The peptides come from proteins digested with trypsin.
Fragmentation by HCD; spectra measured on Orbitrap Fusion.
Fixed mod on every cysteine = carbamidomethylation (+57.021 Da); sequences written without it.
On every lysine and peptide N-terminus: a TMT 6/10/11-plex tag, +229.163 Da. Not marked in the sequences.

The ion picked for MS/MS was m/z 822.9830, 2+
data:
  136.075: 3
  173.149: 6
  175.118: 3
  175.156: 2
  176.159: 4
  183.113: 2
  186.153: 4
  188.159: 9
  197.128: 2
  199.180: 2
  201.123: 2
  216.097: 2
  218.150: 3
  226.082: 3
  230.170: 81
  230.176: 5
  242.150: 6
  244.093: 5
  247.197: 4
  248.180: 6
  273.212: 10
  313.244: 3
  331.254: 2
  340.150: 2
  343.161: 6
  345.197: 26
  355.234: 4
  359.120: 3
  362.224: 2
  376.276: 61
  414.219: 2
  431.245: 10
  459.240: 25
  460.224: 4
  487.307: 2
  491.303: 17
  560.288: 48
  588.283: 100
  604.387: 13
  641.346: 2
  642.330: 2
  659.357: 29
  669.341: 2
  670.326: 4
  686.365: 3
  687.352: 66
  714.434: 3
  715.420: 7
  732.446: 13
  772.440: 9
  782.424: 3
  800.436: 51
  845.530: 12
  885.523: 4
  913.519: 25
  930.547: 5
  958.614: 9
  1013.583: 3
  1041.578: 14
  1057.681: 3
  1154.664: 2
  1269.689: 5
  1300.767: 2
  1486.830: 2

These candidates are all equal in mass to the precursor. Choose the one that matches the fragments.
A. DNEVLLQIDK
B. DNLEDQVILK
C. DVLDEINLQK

Best fit: A

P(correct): 0.99
Peak identities: NE-28 internal at 216.097, NE-18 internal at 226.082, cleaved tag at 230.170, LQ internal at 242.150, NE internal at 244.093, NEV internal at 343.161, b1 at 345.197, LLQ internal at 355.234, y1 at 376.276, a2 at 431.245, b2 at 459.240, y2 at 491.303, a3 at 560.288, b3 at 588.283, y3 at 604.387, a4 at 659.357, b4-18 at 669.341, b4-17 at 670.326, b4 at 687.352, y4-18 at 714.434, y4-17 at 715.420, y4 at 732.446, a5 at 772.440, b5-18 at 782.424, b5 at 800.436, y5 at 845.530, a6 at 885.523, b6 at 913.519, y6 at 958.614, a7 at 1013.583, b7 at 1041.578, y7 at 1057.681, b8 at 1154.664, b9 at 1269.689, y9 at 1300.767